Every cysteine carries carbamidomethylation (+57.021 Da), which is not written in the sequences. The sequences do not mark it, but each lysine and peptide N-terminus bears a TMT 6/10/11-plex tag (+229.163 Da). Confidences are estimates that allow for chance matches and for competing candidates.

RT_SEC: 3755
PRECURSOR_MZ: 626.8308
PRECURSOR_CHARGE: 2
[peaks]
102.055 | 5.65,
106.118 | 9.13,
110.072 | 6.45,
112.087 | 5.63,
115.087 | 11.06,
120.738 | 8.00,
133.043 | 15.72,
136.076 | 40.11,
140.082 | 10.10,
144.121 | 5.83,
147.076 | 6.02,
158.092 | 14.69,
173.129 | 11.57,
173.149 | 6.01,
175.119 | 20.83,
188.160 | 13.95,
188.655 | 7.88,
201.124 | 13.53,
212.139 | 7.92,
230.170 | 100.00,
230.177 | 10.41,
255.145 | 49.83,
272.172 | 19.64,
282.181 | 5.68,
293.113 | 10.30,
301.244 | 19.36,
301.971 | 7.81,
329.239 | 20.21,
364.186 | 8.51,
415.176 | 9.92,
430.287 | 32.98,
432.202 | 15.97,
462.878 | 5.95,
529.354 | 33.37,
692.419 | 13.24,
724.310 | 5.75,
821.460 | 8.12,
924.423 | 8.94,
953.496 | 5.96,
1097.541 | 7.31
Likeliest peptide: VTVYECPR (prob. 0.99)
Elemental formula: C52[13C]4H90N13[15N]O16S
Monoisotopic mass: 1251.6484 Da
Precursor error: -1.1 ppm
Share of listed intensity explained: 78%
Bonds covered: 7 of 7
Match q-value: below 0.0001
Protein's organism: Drosophila melanogaster
Order not shown by the fragments: none
Assignments: {"102.055": "Imm-E", "112.087": "Imm-R-NH3", "133.043": "Imm-C(cam)", "136.076": "Imm-Y", "158.092": "y(1)-NH3", "173.129": "int(TV-CO)", "175.119": "y(1)", "201.124": "int(TV)", "230.170": "tag ion", "255.145": "y(2)-NH3", "272.172": "y(2)", "293.113": "int(YE)", "301.244": "a(1)", "329.239": "b(1)", "364.186": "int(TVY)", "415.176": "y(3)-NH3", "430.287": "b(2)", "432.202": "y(3)", "529.354": "b(3)", "692.419": "b(4)", "724.310": "y(5)", "821.460": "b(5)", "924.423": "y(7)"}

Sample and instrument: Sample source (organism): Drosophila melanogaster. Experimental condition: material: whole embryos; time: 3-5 h after egg laying (post-MZT); extract: iPOND streptavidin pull-down of EdU-labelled nascent chromatin; multiplexed conditions: EdU pulse and thymidine chase replicates. Protein cleavage by trypsin. How were the ions fragmented? By HCD.